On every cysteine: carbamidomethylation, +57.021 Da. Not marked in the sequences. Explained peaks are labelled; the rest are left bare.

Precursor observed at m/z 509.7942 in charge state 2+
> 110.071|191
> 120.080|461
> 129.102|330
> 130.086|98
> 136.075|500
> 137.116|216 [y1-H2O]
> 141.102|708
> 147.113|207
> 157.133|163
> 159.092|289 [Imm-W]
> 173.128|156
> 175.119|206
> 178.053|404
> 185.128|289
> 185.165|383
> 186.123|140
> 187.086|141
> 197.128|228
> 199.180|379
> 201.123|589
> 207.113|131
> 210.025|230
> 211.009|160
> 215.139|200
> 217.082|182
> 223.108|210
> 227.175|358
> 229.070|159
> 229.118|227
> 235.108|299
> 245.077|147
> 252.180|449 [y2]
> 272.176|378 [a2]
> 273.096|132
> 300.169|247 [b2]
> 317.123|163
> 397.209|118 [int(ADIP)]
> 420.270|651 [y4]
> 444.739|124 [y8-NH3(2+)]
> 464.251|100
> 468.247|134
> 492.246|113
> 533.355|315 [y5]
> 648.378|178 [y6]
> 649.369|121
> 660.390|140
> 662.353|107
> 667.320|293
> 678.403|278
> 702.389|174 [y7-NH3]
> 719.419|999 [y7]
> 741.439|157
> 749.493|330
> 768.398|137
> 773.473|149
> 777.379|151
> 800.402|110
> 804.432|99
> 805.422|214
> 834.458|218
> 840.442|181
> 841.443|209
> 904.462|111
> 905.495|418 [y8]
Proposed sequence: IWADIPAPK(+8.01)
Match confidence: confident, 99%
Modified residues: a heavy SILAC label on K9
Intensity explained: 28%
Bond coverage: 6 of 8
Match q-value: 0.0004
Source protein: Alpha-aminoadipic semialdehyde dehydrogenase (ALDH7A1, P49419)
Taxon: Homo sapiens

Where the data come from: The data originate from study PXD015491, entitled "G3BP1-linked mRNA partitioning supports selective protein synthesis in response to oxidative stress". The sample under study is from Homo sapiens. Sample conditions: strain: PC-3; material: cells; extract: streptavidin pull-down of APEX-biotinylated proteins; silac mix: light empty-vector APEX control and heavy APEX-G3BP1. Protease used: trypsin. Measured on Orbitrap Fusion Lumos (HCD).